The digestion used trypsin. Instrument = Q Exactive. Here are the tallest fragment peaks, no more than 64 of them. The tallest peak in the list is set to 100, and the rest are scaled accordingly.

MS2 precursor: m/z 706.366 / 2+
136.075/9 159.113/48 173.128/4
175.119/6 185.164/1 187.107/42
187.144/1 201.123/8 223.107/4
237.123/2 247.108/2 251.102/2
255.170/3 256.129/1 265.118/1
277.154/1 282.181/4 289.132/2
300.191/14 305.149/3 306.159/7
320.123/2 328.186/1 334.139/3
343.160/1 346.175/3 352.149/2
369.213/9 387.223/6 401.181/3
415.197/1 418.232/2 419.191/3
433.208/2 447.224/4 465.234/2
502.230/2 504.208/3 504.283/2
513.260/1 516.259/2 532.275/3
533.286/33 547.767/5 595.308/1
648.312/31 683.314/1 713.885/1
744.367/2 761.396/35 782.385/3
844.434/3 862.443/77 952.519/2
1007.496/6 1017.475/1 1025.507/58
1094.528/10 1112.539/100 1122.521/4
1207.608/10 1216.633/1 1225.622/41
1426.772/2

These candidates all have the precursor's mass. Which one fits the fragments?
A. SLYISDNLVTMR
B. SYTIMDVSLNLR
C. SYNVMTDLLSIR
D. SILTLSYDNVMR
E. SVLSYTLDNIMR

E, that is, SVLSYTLDNIMR. For the b and y ions, the match counts are 3 for A, 4 for B, 2 for C, 4 for D and 13 for E.

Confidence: high, 99%
Peak annotations: 136.075 [imm Y]; 159.113 [a2]; 173.128 [internal-LS-CO]; 175.119 [y1]; 187.107 [b2]; 201.123 [internal-LS]; 223.107 [internal-SY-CO]; 237.123 [internal-YT-CO]; 247.108 [internal-YT-H2O]; 251.102 [internal-SY]; 265.118 [internal-YT]; 282.181 [b3-H2O]; 289.132 [y2-NH3]; 300.191 [b3]; 306.159 [y2]; 334.139 [internal-SYT-H2O]; 343.160 [internal-LDN]; 352.149 [internal-SYT]; 369.213 [b4-H2O]; 387.223 [b4]; 465.234 [internal-LSYT]; 513.260 [y8(2+)]; 516.259 [y4-NH3]; 532.275 [b5-H2O]; 533.286 [y4]; 547.767 [y9-H2O(2+)]; 648.312 [y5]; 744.367 [y6-NH3]; 761.396 [y6]; 844.434 [y7-H2O]; 862.443 [y7]; 1007.496 [y8-H2O]; 1025.507 [y8]; 1094.528 [y9-H2O]; 1112.539 [y9]; 1207.608 [y10-H2O]; 1225.622 [y10]
Apparently also in the isolation window: MEHTIAVIPGSFDPITYGHLDIIER, 4+, precursor 706.87. Ions: 683.314 [b6]; 782.385 [b7]; 952.519 [y8]; 1216.633 [y10]; 1426.772 [y12]